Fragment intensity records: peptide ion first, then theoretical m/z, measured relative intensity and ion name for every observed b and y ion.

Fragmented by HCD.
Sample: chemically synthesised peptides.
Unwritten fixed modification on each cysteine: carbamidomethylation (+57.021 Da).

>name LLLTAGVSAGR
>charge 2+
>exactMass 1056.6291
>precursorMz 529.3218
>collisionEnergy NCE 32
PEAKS
peak_mz:175.119 ab:0.04 ion:y1
peak_mz:227.175 ab:0.95 ion:b2
peak_mz:232.140 ab:0.02 ion:y2
peak_mz:245.143 ab:0.01 ion:y5(2+)
peak_mz:303.178 ab:0.04 ion:y3
peak_mz:309.172 ab:0.01 ion:y7(2+)
peak_mz:340.259 ab:0.08 ion:b3
peak_mz:359.696 ab:0.02 ion:y8(2+)
peak_mz:390.210 ab:0.23 ion:y4
peak_mz:416.238 ab:0.02 ion:y9(2+)
peak_mz:441.307 ab:0.04 ion:b4
peak_mz:472.780 ab:0.01 ion:y10(2+)
peak_mz:489.278 ab:0.10 ion:y5
peak_mz:512.344 ab:0.01 ion:b5
peak_mz:546.299 ab:0.73 ion:y6
peak_mz:569.366 ab:0.01 ion:b6
peak_mz:617.337 ab:0.69 ion:y7
peak_mz:668.434 ab:0.01 ion:b7
peak_mz:718.384 ab:1.00 ion:y8
peak_mz:831.468 ab:0.81 ion:y9
peak_mz:944.552 ab:0.06 ion:y10
END

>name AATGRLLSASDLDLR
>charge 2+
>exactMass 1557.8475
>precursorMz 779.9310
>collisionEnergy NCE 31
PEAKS
peak_mz:175.119 ab:0.11 ion:y1
peak_mz:288.203 ab:1.00 ion:y2
peak_mz:403.230 ab:0.01 ion:y3
peak_mz:457.252 ab:0.04 ion:b5
peak_mz:516.314 ab:0.15 ion:y4
peak_mz:683.420 ab:0.01 ion:b7
peak_mz:718.373 ab:0.02 ion:y6
peak_mz:789.410 ab:0.03 ion:y7
peak_mz:876.442 ab:0.07 ion:y8
peak_mz:989.526 ab:0.04 ion:y9
peak_mz:1043.548 ab:0.24 ion:b11
peak_mz:1102.610 ab:0.05 ion:y10
peak_mz:1271.659 ab:0.74 ion:b13
peak_mz:1384.743 ab:0.04 ion:b14
END

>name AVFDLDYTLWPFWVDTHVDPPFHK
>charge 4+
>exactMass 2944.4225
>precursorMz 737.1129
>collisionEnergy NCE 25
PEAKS
peak_mz:147.113 ab:0.01 ion:y1
peak_mz:171.113 ab:0.16 ion:b2
peak_mz:318.181 ab:0.03 ion:b3
peak_mz:433.208 ab:0.02 ion:b4
peak_mz:539.277 ab:0.09 ion:y9(2+)
peak_mz:546.292 ab:0.04 ion:b5
peak_mz:574.619 ab:0.55 ion:y14(3+)
peak_mz:625.346 ab:0.50 ion:y5
peak_mz:636.646 ab:0.19 ion:y15(3+)
peak_mz:646.325 ab:0.06 ion:y11(2+)
peak_mz:661.319 ab:0.05 ion:b6
peak_mz:739.365 ab:0.12 ion:y12(2+)
peak_mz:740.373 ab:0.06 ion:y6
peak_mz:812.899 ab:0.09 ion:y13(2+)
peak_mz:824.383 ab:0.05 ion:b7
peak_mz:861.425 ab:1.00 ion:y14(2+)
peak_mz:925.430 ab:0.10 ion:b8
peak_mz:925.780 ab:0.04 ion:y22(3+)
peak_mz:954.465 ab:0.27 ion:y15(2+)
peak_mz:1011.007 ab:0.05 ion:y16(2+)
peak_mz:1038.514 ab:0.12 ion:b9
peak_mz:1061.531 ab:0.06 ion:y17(2+)
peak_mz:1077.548 ab:0.03 ion:y9
peak_mz:1224.594 ab:0.04 ion:b10
END

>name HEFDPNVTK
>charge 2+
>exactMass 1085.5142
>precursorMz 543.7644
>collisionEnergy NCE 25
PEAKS
peak_mz:147.113 ab:0.13 ion:y1
peak_mz:248.160 ab:0.20 ion:y2
peak_mz:267.109 ab:0.58 ion:b2
peak_mz:347.229 ab:0.03 ion:y3
peak_mz:370.654 ab:0.03 ion:b6(2+)
peak_mz:414.177 ab:0.04 ion:b3
peak_mz:420.188 ab:0.04 ion:b7(2+)
peak_mz:470.712 ab:0.07 ion:b8(2+)
peak_mz:529.204 ab:0.86 ion:b4
peak_mz:558.325 ab:1.00 ion:y5
peak_mz:673.352 ab:0.09 ion:y6
peak_mz:740.300 ab:0.14 ion:b6
peak_mz:820.420 ab:0.53 ion:y7
peak_mz:839.368 ab:0.20 ion:b7
peak_mz:940.416 ab:0.10 ion:b8
peak_mz:949.463 ab:0.37 ion:y8
END

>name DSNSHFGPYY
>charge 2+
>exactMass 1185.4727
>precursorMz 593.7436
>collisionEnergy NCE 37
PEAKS
peak_mz:182.081 ab:1.00 ion:y1
peak_mz:203.066 ab:0.09 ion:b2
peak_mz:317.109 ab:0.01 ion:b3
peak_mz:345.145 ab:0.11 ion:y2
peak_mz:373.149 ab:0.01 ion:b7(2+)
peak_mz:404.141 ab:0.05 ion:b4
peak_mz:421.675 ab:0.02 ion:b8(2+)
peak_mz:442.197 ab:0.06 ion:y3
peak_mz:499.219 ab:0.02 ion:y4
peak_mz:541.200 ab:0.28 ion:b5
peak_mz:646.287 ab:0.01 ion:y5
peak_mz:688.269 ab:0.20 ion:b6
peak_mz:745.290 ab:0.53 ion:b7
peak_mz:783.346 ab:0.02 ion:y6
peak_mz:842.343 ab:0.03 ion:b8
peak_mz:870.378 ab:0.01 ion:y7
peak_mz:1005.406 ab:0.04 ion:b9
END

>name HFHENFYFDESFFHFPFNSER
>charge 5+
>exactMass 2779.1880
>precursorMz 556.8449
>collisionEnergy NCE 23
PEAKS
peak_mz:175.119 ab:0.08 ion:y1
peak_mz:253.122 ab:0.04 ion:y4(2+)
peak_mz:285.135 ab:0.12 ion:b2
peak_mz:304.162 ab:0.08 ion:y2
peak_mz:333.143 ab:0.03 ion:b5(2+)
peak_mz:375.182 ab:0.04 ion:y6(2+)
peak_mz:391.194 ab:0.40 ion:y3
peak_mz:406.677 ab:0.24 ion:b6(2+)
peak_mz:413.174 ab:0.02 ion:b9(3+)
peak_mz:443.212 ab:0.05 ion:y10(3+)
peak_mz:488.209 ab:0.70 ion:b7(2+)
peak_mz:505.237 ab:0.64 ion:y4
peak_mz:517.246 ab:0.14 ion:y8(2+)
peak_mz:561.743 ab:0.36 ion:b8(2+)
peak_mz:590.780 ab:0.26 ion:y9(2+)
peak_mz:619.257 ab:1.00 ion:b9(2+)
peak_mz:628.930 ab:0.17 ion:b14(3+)
peak_mz:652.305 ab:0.03 ion:y5
peak_mz:664.315 ab:0.46 ion:y10(2+)
peak_mz:677.953 ab:0.43 ion:b15(3+)
peak_mz:683.778 ab:0.35 ion:b10(2+)
peak_mz:707.831 ab:0.49 ion:y11(2+)
peak_mz:710.304 ab:0.05 ion:b16(3+)
peak_mz:727.294 ab:0.09 ion:b11(2+)
peak_mz:749.358 ab:0.20 ion:y6
peak_mz:772.352 ab:0.12 ion:y12(2+)
peak_mz:812.347 ab:0.20 ion:b6
peak_mz:829.865 ab:0.04 ion:y13(2+)
peak_mz:896.426 ab:0.11 ion:y7
peak_mz:942.892 ab:0.05 ion:b14(2+)
peak_mz:975.411 ab:0.13 ion:b7
peak_mz:1016.426 ab:0.10 ion:b15(2+)
END

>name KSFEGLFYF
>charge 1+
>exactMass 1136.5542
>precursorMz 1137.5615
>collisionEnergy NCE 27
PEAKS
peak_mz:166.086 ab:0.03 ion:y1
peak_mz:329.150 ab:0.05 ion:y2
peak_mz:363.203 ab:0.06 ion:b3
peak_mz:492.245 ab:0.25 ion:b4
peak_mz:549.267 ab:0.10 ion:b5
peak_mz:662.351 ab:0.78 ion:b6
peak_mz:775.366 ab:0.03 ion:y6
peak_mz:809.419 ab:1.00 ion:b7
peak_mz:922.435 ab:0.08 ion:y7
peak_mz:972.483 ab:0.96 ion:b8
END